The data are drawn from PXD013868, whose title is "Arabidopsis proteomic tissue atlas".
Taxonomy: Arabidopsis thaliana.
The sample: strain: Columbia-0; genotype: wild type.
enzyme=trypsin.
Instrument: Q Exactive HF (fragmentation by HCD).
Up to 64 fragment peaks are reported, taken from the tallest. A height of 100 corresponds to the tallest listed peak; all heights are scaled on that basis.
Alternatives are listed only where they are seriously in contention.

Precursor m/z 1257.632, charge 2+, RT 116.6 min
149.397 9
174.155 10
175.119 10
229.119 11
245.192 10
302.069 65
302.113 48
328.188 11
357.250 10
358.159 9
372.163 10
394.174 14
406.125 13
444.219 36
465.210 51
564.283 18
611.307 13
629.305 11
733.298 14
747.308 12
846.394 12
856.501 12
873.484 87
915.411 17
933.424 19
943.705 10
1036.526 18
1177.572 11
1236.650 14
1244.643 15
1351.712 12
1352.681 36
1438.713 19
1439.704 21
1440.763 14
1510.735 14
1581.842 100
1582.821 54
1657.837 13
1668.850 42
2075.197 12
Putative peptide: EVVEEM(+15.99)LSPFTSLYPLVVAC(+57.02)SK
Posterior probability: 90%
Modifications: oxidation on M6 and carbamidomethylation on C20 | Share of listed intensity explained: 46% | Backbone bonds with an ion: 10 of 21
Matched peaks:
149.397 9 unknown
174.155 10 unknown
175.119 10 unknown
229.119 11 b2
245.192 10 unknown
302.069 65 unknown
302.113 48 unknown
328.188 11 b3
357.250 10 unknown
358.159 9 int. VEE
372.163 10 unknown
394.174 14 y3
406.125 13 int. EEM(+15.99)
444.219 36 unknown
465.210 51 y4
564.283 18 y5
611.307 13 unknown
629.305 11 unknown
733.298 14 b6
747.308 12 unknown
846.394 12 b7
856.501 12 unknown
873.484 87 y8
915.411 17 b8-18
933.424 19 b8
943.705 10 unknown
1036.526 18 unknown
1177.572 11 unknown
1236.650 14 y11
1244.643 15 unknown
1351.712 12 unknown
1352.681 36 unknown
1438.713 19 unknown
1439.704 21 unknown
1440.763 14 unknown
1510.735 14 unknown
1581.842 100 y14
1582.821 54 unknown
1657.837 13 unknown
1668.850 42 y15
2075.197 12 unknown